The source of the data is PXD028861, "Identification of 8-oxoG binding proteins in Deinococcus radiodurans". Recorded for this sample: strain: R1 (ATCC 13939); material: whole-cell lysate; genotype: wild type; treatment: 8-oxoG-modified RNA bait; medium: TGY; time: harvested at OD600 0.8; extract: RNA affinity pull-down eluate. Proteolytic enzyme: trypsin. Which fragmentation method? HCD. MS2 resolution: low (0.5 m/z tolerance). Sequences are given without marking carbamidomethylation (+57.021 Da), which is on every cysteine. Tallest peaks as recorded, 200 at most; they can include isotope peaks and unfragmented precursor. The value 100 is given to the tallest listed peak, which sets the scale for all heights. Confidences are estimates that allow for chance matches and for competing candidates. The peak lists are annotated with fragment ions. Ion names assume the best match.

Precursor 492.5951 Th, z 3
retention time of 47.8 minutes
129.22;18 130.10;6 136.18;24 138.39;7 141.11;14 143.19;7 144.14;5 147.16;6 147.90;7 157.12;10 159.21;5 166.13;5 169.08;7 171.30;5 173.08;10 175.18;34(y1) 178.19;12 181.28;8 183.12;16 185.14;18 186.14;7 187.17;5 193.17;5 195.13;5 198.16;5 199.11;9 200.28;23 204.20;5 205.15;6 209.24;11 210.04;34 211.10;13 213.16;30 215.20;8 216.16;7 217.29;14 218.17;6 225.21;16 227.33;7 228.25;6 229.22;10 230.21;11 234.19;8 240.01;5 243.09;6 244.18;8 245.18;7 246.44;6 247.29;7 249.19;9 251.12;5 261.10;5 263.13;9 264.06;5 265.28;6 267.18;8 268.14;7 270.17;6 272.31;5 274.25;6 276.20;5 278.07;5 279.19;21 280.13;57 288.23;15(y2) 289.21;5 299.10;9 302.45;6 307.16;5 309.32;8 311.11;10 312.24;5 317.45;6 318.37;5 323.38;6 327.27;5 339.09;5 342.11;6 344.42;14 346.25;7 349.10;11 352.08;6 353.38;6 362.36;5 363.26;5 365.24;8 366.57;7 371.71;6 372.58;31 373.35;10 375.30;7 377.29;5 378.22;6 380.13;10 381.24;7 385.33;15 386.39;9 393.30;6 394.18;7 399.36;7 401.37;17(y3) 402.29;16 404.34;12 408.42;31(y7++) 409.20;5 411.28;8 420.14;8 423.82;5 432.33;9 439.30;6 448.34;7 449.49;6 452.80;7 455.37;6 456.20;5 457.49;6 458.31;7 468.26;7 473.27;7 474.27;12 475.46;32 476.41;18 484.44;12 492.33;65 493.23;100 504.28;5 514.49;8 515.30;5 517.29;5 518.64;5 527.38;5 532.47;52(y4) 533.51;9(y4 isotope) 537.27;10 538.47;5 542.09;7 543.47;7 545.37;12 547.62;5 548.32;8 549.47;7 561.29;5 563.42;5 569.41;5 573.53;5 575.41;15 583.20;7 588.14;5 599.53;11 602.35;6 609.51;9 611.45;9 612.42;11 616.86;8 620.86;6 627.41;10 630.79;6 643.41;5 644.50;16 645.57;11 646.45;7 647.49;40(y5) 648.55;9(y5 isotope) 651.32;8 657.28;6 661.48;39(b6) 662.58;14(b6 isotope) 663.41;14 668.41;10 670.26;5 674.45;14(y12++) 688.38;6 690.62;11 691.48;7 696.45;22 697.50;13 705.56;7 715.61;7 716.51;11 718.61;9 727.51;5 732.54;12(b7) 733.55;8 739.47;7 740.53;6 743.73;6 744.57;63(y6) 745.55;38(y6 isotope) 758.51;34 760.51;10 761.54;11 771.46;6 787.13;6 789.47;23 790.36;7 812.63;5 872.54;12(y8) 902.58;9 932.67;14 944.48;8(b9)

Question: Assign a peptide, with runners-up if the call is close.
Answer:
1) KLM(+15.99)SQGAPDMIIR, 99%

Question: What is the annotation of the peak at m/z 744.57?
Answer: At m/z 744.57 the ion is y6, which denotes the last 6 residues (PDMIIR), charge 1+.

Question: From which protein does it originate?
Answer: DNA-directed RNA polymerase subunit beta' (rpoC, Q9RVW0), residues 573 to 585.

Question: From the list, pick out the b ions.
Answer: b6, b7 and b9.